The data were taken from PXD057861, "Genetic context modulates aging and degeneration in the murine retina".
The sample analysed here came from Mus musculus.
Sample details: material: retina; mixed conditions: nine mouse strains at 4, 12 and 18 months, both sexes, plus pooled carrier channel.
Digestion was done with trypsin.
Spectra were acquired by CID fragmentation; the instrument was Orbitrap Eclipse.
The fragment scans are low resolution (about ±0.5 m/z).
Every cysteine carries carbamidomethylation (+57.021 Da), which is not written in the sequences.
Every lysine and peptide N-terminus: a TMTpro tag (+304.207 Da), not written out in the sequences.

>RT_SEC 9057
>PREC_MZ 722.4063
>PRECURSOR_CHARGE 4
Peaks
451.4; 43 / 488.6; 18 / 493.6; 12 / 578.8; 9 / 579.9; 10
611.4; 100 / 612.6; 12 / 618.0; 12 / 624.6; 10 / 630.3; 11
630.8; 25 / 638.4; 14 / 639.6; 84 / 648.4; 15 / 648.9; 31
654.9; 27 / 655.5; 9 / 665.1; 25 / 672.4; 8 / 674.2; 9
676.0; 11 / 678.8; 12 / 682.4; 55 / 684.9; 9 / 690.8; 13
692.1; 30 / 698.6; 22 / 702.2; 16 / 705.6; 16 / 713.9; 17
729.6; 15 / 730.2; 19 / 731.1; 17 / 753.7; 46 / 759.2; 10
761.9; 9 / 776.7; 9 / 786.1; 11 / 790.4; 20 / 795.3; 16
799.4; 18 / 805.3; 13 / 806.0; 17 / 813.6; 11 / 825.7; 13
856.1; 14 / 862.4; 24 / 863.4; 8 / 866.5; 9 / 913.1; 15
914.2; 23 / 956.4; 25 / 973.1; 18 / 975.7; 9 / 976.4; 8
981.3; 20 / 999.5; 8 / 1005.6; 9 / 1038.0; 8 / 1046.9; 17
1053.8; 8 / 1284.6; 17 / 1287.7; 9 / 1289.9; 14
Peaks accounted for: {"y1 +K": 451.4, "y2 +C": 611.4, "y3 +A": 682.4, "y10^2+": 705.6, "y11^2+ +I": 761.9, "y13^2+ +TS": 856.1, "y14^2+ +N": 913.1, "b5": 862.4, "b6 +I": 975.7, "b9^2+ +SNT": 639.6, "b17^2+": 1046.9, "y2 isotope": 612.6, "b5 isotope": 863.4}
Sequence: LESLDISNTSITDITALLACK 99%
PTMs: only the fixed ones | Elemental formula: C113[13C]14H218N26[15N]4O42S | Calculated mass: 2885.5917 Da | Error: +1.5 ppm | From protein: Protein zyg-11 homolog B (Zyg11b, Q3UFS0) | Organism: Mus musculus | Order not fixed by the main ion series: L1-D5, T12-L17